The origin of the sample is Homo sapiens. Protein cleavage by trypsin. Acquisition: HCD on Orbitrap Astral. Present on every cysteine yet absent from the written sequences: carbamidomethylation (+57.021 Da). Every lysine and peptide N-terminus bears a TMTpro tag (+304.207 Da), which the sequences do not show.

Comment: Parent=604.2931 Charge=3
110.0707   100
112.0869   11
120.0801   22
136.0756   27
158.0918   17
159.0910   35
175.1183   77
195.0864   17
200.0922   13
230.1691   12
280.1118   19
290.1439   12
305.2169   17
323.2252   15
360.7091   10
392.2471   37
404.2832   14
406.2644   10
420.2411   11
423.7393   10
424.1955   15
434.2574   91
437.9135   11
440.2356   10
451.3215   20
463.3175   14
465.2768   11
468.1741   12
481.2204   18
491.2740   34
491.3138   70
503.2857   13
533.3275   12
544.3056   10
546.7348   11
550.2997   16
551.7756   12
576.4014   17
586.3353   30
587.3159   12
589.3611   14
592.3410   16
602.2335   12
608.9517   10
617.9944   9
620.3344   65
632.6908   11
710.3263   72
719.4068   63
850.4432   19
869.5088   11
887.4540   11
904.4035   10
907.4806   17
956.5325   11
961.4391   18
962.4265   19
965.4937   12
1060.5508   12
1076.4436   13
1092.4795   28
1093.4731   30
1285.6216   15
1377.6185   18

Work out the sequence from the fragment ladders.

The neutral mass calculated from the precursor m/z 604.2931 and charge 3+ is 1809.857 Da.

y-ion ladder, read starting at the C-terminus, from H2O plus a proton (19.018):
y1 175.1183: +156.1005 = R
y2 290.1439: +115.0256 = D
y4 550.2997: +260.1558 = a gap (could be F + L/I, in either order)
y5 710.3263: +160.0266 = C(+57.02)
y7 904.4035: +194.0772 = a gap (could be G + H, in either order)
y8 961.4391: +57.0356 = G
y9 1092.4795: +131.0404 = M
y11 1377.6185: +285.1390 = a gap (could be E + R, or V + W, in either order)
Mass difference, last y ion to MH+: 433.25 = E with the terminal +304.21

Series: b; read from: N-terminus; start: a proton (1.007):
b1 434.2574: +433.2501 = E with the terminal +304.21
b2 620.3344: +186.0770 = W
b3 719.4068: +99.0724 = V
b4 850.4432: +131.0364 = M
b5 907.4806: +57.0374 = G

The steps fix EWVMG(194.0772 Da)C(260.1558 Da)DR, where a mass stands for residues that they leave open.

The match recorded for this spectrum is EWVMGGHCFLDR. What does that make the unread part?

- GH: calculated 194.080, observed 194.0772
- FL: calculated 260.152, observed 260.1558
Whole peptide: calculated 1809.862 Da, measured 1809.857.

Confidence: near certain
Fragment annotation: 110.0707 is Imm-H, 112.0869 is Imm-R-NH3, 120.0801 is Imm-F, 158.0918 is y1-NH3, 159.0910 is Imm-W, 175.1183 is y1, 195.0864 is GH internal, 290.1439 is y2, 406.2644 is a1, 424.1955 is y6 2+, 434.2574 is b1, 481.2204 is y8 2+, 546.7348 is y9 2+, 550.2997 is y4, 592.3410 is a2, 620.3344 is b2, 710.3263 is y5, 719.4068 is b3, 850.4432 is b4, 904.4035 is y7, 907.4806 is b5, 961.4391 is y8, 1092.4795 is y9, 1093.4731 is y9 isotope, 1377.6185 is y11